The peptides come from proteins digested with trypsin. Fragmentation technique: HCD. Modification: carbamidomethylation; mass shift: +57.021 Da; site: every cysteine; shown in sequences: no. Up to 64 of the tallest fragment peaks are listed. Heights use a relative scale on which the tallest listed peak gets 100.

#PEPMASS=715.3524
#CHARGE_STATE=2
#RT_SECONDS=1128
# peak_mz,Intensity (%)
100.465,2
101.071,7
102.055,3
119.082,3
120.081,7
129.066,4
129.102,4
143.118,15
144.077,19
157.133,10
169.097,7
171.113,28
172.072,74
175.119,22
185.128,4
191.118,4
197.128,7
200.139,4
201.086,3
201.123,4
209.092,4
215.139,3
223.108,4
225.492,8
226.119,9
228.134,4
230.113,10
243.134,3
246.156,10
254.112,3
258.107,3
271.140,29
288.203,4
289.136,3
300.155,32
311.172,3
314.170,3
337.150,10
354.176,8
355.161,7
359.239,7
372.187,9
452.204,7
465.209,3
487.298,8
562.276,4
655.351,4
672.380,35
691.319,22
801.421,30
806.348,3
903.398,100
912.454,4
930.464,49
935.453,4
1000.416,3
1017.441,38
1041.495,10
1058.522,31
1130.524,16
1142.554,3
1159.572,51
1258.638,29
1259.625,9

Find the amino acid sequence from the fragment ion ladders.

With a charge of 2+, the precursor at m/z 715.3524 amounts to 1428.690 Da as a neutral molecule.

y ladder from the C-terminus, baseline water + proton = 19.018:
y1 175.119: +156.101 = R
y2 246.156: +71.037 = A
y3 359.239: +113.083 = L/I
y4 487.298: +128.059 = Q
y6 672.380: +185.082 = maybe A + N, or G + Q; order not shown
y7 801.421: +129.041 = E
y8 930.464: +129.043 = E
y9 1058.522: +128.058 = Q
y10 1159.572: +101.050 = T
y11 1258.638: +99.066 = V
Final y -> MH+: 171.06 = maybe G + N; order not shown

Series: b; read from: N-terminus; start: a proton (1.007):
b(n) 172.072: +171.065 = maybe G + N; order not shown
b(n) 271.140: +99.068 = V
b(n) 372.187: +101.047 = T

From these steps alone: [gap 171.065]VTQEE[gap 185.082]QLAR. L = Leu or Ile.

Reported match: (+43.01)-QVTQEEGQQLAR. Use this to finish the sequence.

The gap of 171.065 is (+43.01)-Q, calculated 171.064.
The gap of 185.082 is GQ, calculated 185.080.
Total: 1428.696 Da calculated, 1428.690 Da from the precursor.

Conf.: highly likely, 90%
Peak assignments: 101.07: imm(Q), 102.06: imm(E), 144.08: a1+, 157.13: internal LA-CO, 172.07: b1+, 175.12: y1+, 185.13: internal LA, 201.12: internal VT, 230.11: internal TQ, 246.16: y2+, 254.11: b2-NH3+, 258.11: internal QE, 271.14: b2+, 354.18: b3-H2O+, 355.16: b3-NH3+, 359.24: y3+, 372.19: b3+, 487.30: y4+, 655.35: y6-NH3+, 672.38: y6+, 801.42: y7+, 912.45: y8-H2O+, 930.46: y8+, 1041.50: y9-NH3+, 1058.52: y9+, 1159.57: y10+, 1258.64: y11+